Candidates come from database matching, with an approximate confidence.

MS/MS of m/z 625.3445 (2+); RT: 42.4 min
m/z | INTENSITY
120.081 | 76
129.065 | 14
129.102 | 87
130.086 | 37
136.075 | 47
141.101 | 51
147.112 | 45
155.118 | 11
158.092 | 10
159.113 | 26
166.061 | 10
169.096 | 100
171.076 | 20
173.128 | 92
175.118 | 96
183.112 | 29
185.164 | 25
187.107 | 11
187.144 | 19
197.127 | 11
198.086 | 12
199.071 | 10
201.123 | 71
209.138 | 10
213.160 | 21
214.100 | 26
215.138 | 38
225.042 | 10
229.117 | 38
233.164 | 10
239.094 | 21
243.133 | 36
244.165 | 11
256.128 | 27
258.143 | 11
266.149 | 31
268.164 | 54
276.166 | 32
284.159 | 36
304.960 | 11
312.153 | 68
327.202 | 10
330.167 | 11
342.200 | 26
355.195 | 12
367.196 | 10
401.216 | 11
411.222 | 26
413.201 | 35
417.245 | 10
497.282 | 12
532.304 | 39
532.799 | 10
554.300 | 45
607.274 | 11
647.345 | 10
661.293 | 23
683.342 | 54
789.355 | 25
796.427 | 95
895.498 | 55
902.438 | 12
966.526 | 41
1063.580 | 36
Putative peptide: VSPAVIEHLER
Probability: 0.99
PTMs: none
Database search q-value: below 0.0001
Protein match: Glutamyl-tRNA(Gln) amidotransferase subunit C, mitochondrial (Gatc, Q8CBY0)
Protein positions: 50-60
Species: Mus musculus
Precursor neutral mass: 1248.674 Da
Order not fixed by the main ion series: V1-S2, L9-E10
Peak identities: b2-H2O = 169.096 | y1 = 175.118 | y6 = 796.427 | y7 = 895.498 | internal PAV = 268.164 | y5 = 683.342 | y4 = 554.300 | y8 = 966.526 | y9++ = 532.304 | b3 = 284.159 | y9 = 1063.580 | b3-H2O = 266.149 | internal SPA = 256.128 | internal VIE = 342.200 | a2 = 159.113 | b4 = 355.195 | b2 = 187.107 | y1-NH3 = 158.092 | a4 = 327.202 | internal PAVIEH = 647.345 | y3 = 417.245

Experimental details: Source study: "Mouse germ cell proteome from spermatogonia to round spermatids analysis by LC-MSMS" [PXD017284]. The specimen is from Mus musculus. Recorded for this sample: material: male germ cells; fraction: fraction 1. The sample was digested using trypsin. The instrument in this experiment was Q Exactive HF; ions were fragmented by HCD.